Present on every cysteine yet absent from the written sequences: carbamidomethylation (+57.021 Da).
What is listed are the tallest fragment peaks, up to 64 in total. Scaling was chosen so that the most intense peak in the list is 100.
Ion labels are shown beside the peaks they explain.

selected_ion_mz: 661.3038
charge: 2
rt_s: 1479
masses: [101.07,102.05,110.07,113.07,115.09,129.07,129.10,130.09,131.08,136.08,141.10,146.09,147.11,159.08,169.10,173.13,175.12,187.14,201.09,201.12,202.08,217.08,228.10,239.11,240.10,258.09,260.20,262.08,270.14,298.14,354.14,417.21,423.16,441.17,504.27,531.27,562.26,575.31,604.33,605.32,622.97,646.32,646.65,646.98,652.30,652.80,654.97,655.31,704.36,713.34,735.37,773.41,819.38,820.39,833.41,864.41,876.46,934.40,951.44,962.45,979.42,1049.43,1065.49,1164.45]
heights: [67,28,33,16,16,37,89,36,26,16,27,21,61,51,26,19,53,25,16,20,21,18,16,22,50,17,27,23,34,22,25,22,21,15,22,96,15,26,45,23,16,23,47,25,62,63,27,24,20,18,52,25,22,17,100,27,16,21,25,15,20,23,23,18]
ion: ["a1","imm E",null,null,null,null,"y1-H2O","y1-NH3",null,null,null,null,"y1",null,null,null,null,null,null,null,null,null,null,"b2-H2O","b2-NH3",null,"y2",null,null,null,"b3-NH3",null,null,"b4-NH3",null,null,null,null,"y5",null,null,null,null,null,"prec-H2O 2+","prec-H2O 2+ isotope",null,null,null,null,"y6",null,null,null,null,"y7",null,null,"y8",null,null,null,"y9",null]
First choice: QQNSEMSEQLK, 0.99
Mods: none | Precursor mass error: -3.7 ppm | Cleavages seen: 7 of 10 | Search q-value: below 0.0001 | Protein's organism: Sparus aurata | Order taken from the database: S7-Q9

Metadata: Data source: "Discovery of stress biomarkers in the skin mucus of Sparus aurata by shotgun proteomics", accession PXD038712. The sample was sourced from Sparus aurata. Sample conditions: material: skin mucus; treatment: hypoxia. Cleaved with trypsin. Source instrument: Q Exactive.